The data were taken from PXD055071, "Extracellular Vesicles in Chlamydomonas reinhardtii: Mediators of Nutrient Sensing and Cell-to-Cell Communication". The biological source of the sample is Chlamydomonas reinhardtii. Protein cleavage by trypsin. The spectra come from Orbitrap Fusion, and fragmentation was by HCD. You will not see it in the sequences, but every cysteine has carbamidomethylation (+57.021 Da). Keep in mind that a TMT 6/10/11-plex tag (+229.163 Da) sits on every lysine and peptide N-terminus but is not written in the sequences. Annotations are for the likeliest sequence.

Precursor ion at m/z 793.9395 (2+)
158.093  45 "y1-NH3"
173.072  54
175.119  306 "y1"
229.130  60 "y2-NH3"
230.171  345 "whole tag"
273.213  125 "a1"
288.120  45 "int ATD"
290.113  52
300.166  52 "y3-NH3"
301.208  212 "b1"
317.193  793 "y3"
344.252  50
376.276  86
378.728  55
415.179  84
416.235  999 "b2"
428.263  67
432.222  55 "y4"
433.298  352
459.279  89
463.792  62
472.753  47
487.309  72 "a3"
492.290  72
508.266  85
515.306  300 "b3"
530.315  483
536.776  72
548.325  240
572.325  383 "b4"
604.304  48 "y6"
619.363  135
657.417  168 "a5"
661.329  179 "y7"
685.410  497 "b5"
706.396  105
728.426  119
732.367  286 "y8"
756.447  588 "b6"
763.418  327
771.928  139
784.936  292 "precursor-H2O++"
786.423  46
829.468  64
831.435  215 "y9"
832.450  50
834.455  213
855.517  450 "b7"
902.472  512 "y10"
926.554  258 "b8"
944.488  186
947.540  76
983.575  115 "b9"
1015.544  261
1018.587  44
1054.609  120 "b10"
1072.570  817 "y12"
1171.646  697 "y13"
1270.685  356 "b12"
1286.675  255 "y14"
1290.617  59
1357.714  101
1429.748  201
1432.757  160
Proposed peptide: ADVGIAVAGATDAAR - 0.99
Chemical formula: C64[13C]4H116N19[15N]O23 | Calculated mass: 1585.8627 Da | Matched intensity: 70% | Taxon: Chlamydomonas reinhardtii | Measured neutral mass: 1585.864 Da